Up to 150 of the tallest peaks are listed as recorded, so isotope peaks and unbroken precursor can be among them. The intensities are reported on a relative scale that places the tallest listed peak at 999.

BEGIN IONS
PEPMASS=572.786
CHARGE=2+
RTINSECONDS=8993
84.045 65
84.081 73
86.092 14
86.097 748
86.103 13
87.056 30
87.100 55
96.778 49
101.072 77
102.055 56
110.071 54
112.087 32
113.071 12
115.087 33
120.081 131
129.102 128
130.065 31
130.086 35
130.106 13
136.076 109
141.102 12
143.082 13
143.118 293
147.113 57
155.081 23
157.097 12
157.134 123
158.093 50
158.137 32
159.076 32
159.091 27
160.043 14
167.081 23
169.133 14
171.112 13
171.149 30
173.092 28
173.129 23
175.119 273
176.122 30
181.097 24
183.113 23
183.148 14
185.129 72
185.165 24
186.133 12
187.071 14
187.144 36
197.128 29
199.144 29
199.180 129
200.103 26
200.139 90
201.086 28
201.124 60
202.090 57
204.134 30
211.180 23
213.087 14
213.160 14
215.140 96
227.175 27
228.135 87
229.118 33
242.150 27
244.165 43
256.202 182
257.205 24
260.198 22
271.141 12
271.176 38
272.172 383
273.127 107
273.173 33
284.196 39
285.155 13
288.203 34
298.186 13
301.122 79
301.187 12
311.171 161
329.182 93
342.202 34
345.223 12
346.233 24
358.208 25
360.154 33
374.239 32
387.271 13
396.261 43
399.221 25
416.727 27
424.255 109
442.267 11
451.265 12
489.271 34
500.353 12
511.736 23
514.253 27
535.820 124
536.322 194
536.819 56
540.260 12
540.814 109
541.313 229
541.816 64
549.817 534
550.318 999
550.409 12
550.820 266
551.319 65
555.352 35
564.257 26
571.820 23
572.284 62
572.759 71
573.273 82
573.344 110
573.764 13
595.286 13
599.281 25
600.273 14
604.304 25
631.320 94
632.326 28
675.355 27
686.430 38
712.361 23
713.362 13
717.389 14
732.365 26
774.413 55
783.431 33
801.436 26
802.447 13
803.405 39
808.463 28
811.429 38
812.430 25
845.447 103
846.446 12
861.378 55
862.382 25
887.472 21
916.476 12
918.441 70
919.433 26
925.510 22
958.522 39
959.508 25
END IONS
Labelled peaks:
- 175.119: y1 +R
- 272.172: y2 +P
- 631.320: y5 +PFD
- 861.378: y7 +DD
- 171.112: b1 +[Carbamidomethyl]-L
- 284.196: b2 +L
- 399.221: b3 +D
- 514.253: b4 +D
- 158.093: y1-NH3
- 143.118: a1
- 256.202: a2
- 360.154: int. DPF
- 86.097: imm L/I
- 112.087: imm R-NH3
- 120.081: imm F
- 87.100: imm L/I M+1
- 176.122: y1 M+1
- 257.205: a2 M+1
- 273.173: y2 M+1
- 632.326: y5 M+1
- 862.382: y7 M+1
Match: [Carbamidomethyl]-LLDDPFDPR
Est. probability: 30%
Runners-up: other - 70%

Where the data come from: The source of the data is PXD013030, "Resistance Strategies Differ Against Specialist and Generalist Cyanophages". Sample conditions: organism: Synechococcus; treatment: cyanophage infection. Cleaved with trypsin. MS2 spectra: HCD, acquired on Q Exactive.